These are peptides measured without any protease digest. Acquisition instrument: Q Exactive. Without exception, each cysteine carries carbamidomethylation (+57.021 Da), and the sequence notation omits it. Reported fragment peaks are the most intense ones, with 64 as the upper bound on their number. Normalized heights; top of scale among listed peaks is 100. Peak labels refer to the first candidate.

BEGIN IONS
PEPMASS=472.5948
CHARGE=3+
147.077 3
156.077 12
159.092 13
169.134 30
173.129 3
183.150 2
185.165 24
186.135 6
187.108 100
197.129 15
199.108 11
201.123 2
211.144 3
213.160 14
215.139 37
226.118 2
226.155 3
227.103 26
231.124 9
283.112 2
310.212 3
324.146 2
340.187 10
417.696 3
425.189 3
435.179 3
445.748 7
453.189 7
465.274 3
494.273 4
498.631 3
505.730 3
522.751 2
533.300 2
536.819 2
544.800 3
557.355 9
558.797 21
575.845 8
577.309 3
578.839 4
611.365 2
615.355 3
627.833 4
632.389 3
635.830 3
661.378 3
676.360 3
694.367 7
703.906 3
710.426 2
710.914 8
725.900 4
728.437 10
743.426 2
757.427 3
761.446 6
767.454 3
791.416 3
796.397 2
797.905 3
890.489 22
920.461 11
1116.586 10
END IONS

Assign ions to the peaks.
159.092 = immonium W; 169.134 = a2; 185.165 = int. VL-CO; 187.108 = y2; 197.129 = b2; 199.108 = int. EP-CO; 211.144 = b4-NH3^2; 213.160 = int. VL; 227.103 = int. EP; 310.212 = b3; 324.146 = int. HW; 340.187 = int. PEI; 435.179 = int. HWE-H2O; 445.748 = b7^2; 453.189 = int. HWE; 494.273 = b8^2; 557.355 = b5-H2O; 558.797 = b9^2; 761.446 = b6; 890.489 = b7; 1116.586 = b9

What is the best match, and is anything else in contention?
{"PVLKHWEPEIPA": "99%"}